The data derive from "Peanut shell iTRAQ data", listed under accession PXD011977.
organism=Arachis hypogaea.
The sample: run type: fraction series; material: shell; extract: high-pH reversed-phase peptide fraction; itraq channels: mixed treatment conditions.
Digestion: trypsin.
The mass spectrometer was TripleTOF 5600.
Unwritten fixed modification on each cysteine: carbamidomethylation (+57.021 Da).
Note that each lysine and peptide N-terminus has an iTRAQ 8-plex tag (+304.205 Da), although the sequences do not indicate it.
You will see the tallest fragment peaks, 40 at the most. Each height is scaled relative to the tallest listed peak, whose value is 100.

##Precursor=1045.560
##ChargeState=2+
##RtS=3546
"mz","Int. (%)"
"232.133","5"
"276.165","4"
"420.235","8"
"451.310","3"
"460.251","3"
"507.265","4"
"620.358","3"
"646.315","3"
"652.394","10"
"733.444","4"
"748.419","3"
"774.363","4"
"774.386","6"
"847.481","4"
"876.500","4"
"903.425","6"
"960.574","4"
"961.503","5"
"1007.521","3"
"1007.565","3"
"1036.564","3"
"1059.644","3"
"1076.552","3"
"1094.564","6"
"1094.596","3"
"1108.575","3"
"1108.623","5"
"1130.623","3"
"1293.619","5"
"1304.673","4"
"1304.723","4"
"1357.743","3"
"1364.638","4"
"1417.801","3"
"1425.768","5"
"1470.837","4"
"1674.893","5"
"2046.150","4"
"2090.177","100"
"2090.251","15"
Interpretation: DSILNLVLSSLPEETR
Probability correct: 0.99
Formula: C84[13C]7H156N23[15N]O31; Theoretical neutral mass: 2089.1574 Da; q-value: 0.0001; Observed mass: 2089.105 Da; Residues whose order the peaks leave open: L8-E14, T15-R16
Peaks accounted for: 276.165 y2, 420.235 b1, 507.265 b2, 620.358 b3, 733.444 b4, 847.481 b5, 960.574 b6, 1036.564 precursor-H2O^2, 1059.644 b7, 1130.623 y10, 1357.743 y12, 1470.837 y13, 2090.177 precursor
Probably mixed in: SLFPPDFLFGVGTSAYQVEGAADIDGR [z=3] - 460.251 y4, 646.315 y6, 903.425 y9, 1293.619 y12